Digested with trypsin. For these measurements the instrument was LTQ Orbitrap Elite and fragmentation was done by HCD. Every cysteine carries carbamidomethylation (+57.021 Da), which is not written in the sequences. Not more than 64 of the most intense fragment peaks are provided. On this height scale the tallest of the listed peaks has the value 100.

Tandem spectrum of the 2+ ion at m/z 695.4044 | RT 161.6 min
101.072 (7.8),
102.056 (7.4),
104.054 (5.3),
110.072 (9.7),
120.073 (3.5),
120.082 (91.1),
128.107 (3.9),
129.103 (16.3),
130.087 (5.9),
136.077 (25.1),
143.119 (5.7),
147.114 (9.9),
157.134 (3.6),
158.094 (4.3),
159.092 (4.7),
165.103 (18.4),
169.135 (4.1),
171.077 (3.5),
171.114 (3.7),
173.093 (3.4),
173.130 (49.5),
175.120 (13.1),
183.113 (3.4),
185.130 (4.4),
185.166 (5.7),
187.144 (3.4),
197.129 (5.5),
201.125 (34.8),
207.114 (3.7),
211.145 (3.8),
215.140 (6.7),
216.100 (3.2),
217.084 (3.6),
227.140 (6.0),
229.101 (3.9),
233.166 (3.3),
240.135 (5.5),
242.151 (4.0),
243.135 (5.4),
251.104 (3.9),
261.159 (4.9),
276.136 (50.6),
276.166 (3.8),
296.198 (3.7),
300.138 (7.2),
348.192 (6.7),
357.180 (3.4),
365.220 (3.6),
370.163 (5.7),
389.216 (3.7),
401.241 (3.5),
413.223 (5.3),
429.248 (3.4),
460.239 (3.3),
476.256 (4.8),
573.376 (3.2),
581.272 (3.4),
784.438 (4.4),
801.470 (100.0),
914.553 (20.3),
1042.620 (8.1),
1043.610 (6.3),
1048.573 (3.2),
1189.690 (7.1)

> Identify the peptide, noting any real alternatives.
1. SIFQLPMAILTR (confidence 99%)

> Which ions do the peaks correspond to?
101.072 Q immonium
104.054 M immonium
120.082 F immonium
157.134 internal-AI-CO
158.094 y1-NH3
173.130 a2
175.120 y1
183.113 b2-H2O
185.130 internal-AI
187.144 internal-LT-CO
197.129 internal-LT-H2O
201.125 b2
211.145 internal-LP
215.140 internal-LT
229.101 internal-PM
233.166 internal-IF-CO
242.151 internal-QL
261.159 internal-IF
276.136 internal-FQ
276.166 y2
300.138 internal-PMA
348.192 b3
401.241 y7^2
413.223 internal-LPMA
476.256 b4
573.376 y5
784.438 y7-NH3
801.470 y7
914.553 y8
1042.620 y9
1189.690 y10

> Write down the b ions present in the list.
b2, b3 and b4.

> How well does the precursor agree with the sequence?
Theoretical m/z 695.3998; mass error +6.7 ppm.

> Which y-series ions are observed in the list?
y1, y2, y5, y7, y8, y9 and y10.